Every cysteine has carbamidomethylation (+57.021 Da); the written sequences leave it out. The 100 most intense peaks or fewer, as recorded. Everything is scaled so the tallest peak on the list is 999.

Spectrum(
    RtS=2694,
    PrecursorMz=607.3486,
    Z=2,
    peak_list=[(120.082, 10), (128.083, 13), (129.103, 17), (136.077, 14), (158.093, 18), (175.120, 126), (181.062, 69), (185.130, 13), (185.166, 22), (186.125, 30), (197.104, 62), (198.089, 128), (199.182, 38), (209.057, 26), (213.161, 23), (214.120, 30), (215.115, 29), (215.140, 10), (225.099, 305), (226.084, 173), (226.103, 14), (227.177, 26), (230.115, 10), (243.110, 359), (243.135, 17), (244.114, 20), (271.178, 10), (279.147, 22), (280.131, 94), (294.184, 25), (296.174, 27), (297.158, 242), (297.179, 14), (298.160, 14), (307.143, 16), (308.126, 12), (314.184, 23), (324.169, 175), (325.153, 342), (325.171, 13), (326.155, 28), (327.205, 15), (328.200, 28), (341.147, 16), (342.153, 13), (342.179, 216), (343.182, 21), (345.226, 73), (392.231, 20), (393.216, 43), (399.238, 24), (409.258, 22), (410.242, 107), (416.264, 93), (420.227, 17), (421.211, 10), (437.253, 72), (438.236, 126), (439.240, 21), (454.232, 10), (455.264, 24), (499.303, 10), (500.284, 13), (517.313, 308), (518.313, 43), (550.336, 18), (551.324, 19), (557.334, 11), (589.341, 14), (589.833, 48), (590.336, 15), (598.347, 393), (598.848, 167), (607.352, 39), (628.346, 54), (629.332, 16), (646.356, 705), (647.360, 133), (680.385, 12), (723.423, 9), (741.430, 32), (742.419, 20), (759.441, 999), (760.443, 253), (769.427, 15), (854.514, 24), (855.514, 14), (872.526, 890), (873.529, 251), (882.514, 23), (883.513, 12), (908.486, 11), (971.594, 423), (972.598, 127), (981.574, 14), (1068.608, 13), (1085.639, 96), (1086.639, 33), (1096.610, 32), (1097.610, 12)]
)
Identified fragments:
175.120	y1 +R
345.226	y3 +GL
416.264	y4 +A
517.313	y5 +T
646.356	y6 +E
759.441	y7 +L
872.526	y8 +L
971.594	y9 +V
1085.639	y10 +N
243.110	b2 +QN
342.179	b3 +V
455.264	b4 +L
158.093	y1-NH3
271.178	y2-NH3
328.200	y3-NH3
399.238	y4-NH3
499.303	y5-H2O
500.284	y5-NH3
628.346	y6-H2O
629.332	y6-NH3
741.430	y7-H2O
742.419	y7-NH3
854.514	y8-H2O
1068.608	y10-NH3
225.099	b2-H2O
226.084	b2-NH3
324.169	b3-H2O
325.153	b3-NH3
437.253	b4-H2O
438.236	b4-NH3
550.336	b5-H2O
551.324	b5-NH3
908.486	b9-H2O
215.115	a2
314.184	a3
598.347	parent-H2O 2+
607.352	parent 2+
185.166	VL-CO internal
186.125	NV-CO internal
199.182	LL-CO internal
213.161	VL internal
214.120	NV internal
215.140	LE-CO internal
227.177	LL internal
230.115	TAG internal
243.135	LE internal
327.205	NVL internal
226.103	b2-H2O 13C
244.114	b2 13C
325.171	b3-H2O 13C
326.155	b3-NH3 13C
343.182	b3 13C
439.240	b4-NH3 13C
518.313	y5 13C
598.848	parent-H2O 2+ 13C
647.360	y6 13C
760.443	y7 13C
855.514	y8-H2O 13C
873.529	y8 13C
972.598	y9 13C
1086.639	y10 13C
Best match: QNVLLETAGLR
Conf.: 99%
Mods: none; Formula: C52H92N16O17; Monoisotopic mass: 1212.6826 Da; Mass error: +0.0 ppm; Explained intensity: 86%; Protein: Uncharacterized protein LOC113496134 (LOC113496134, A0A7E5VRY9); Protein positions: 209-219; Organism: Trichoplusia ni; Order taken from the database: G9-L10

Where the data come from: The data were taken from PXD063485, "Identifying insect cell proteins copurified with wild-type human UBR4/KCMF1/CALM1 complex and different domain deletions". The analysed material came from Trichoplusia ni. Sample conditions: strain: High Five cells; material: purified recombinant human UBR4/KCMF1/CALM1 complex with copurified insect proteins; extract: HisTrap affinity and size-exclusion purification. The proteins underwent trypsin digestion. Fragmentation was carried out by HCD, with Orbitrap Exploris 480 as the instrument.